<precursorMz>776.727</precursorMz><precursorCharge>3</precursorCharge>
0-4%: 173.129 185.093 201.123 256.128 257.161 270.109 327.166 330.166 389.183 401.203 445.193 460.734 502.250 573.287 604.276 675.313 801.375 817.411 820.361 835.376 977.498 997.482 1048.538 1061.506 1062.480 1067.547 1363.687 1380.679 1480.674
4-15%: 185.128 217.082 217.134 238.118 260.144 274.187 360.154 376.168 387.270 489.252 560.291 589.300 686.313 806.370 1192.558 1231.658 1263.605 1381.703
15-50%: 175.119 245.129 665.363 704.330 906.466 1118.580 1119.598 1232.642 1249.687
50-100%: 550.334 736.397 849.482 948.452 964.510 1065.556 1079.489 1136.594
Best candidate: MKESLDPFMLATDLADYLVR
Probability: 99%
Other contenders: none found
Intensity explained: 89%
Bond coverage: 17 of 19
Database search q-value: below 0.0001
Measured neutral mass: 2327.159 Da
Ion assignments: 173.13: int. SL-CO | 175.12: y1 | 185.13: int. LA | 201.12: int. SL | 217.08: int. ES | 217.13: int. PF-CO | 245.13: int. PF | 257.16: y2-NH3 | 260.14: b2 | 274.19: y2 | 330.17: int. ESL | 360.15: int. DPF | 376.17: int. PFM | 387.27: y3 | 389.18: b3 | 401.20: int. LATD | 445.19: int. ESLD | 489.25: int. PFML | 550.33: y4 | 560.29: y10-NH3^2 | 589.30: b5 | 665.36: y5 | 686.31: b6-H2O | 704.33: b6 | 736.40: y6 | 801.38: b7 | 849.48: y7 | 948.45: b8 | 964.51: y8 | 1048.54: y9-NH3 | 1065.56: y9 | 1079.49: b9 | 1118.58: y10-H2O | 1136.59: y10 | 1192.56: b10 | 1231.66: y11-H2O | 1232.64: y11-NH3 | 1249.69: y11 | 1263.61: b11 | 1363.69: y12-NH3

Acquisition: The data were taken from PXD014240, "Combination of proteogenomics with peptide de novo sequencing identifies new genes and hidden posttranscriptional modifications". In terms of species, the sample is from Sordaria macrospora. Conditions of this sample: strain: R19027 (wild type); genotype: wild type; genome: PRJNA391581; material: mycelium; time: 7 days; medium: BMM liquid medium; method: trypsin digestion, pH 8. Digested with trypsin.